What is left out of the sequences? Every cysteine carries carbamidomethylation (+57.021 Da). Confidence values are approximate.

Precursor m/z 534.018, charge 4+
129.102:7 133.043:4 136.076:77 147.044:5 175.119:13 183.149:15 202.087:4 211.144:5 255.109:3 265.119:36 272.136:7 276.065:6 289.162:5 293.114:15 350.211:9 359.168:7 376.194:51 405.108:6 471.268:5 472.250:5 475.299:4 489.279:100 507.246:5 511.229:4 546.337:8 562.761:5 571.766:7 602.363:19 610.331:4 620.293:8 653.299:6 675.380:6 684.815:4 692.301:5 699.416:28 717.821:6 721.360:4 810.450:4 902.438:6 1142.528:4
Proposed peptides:
* YEQDRPLKCDEPILSNR, secure, 99%
Modifications: only the fixed ones; Formula: C90H145N27O31S; Calculated mass: 2132.0321 Da; Protein: Phosphatidylethanolamine-binding protein 1 (PEBP1, P30086); Species: Homo sapiens; Order not shown by the fragments: Y1-E2, Q3-R5, P6-L7, K8-C9
Fragment assignments: C(cam) immonium 133.043, Y immonium 136.076, y1 175.119, internal PL-CO 183.149, internal PL 211.144, a2 265.119, y2-NH3 272.136, internal CD 276.065, y2 289.162, b2 293.114, y6++ 350.211, y3-NH3 359.168, y3 376.194, internal CDE 405.108, y4-H2O 471.268, y8++ 472.250, y4 489.279, b12+++ 511.229, y5 602.363, b10++ 653.299, b5 692.301, y6 699.416, b11++ 717.821, y7-H2O 810.450, b7 902.438

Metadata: Derived from Homo sapiens. Conditions of this sample: clinical group: histologically normal; time: fetal; material: liver; extract: basic reversed-phase peptide fractionation; method: basic reversed-phase fractionation, LTQ Orbitrap Elite; fraction: 35. Precursors were fragmented using HCD.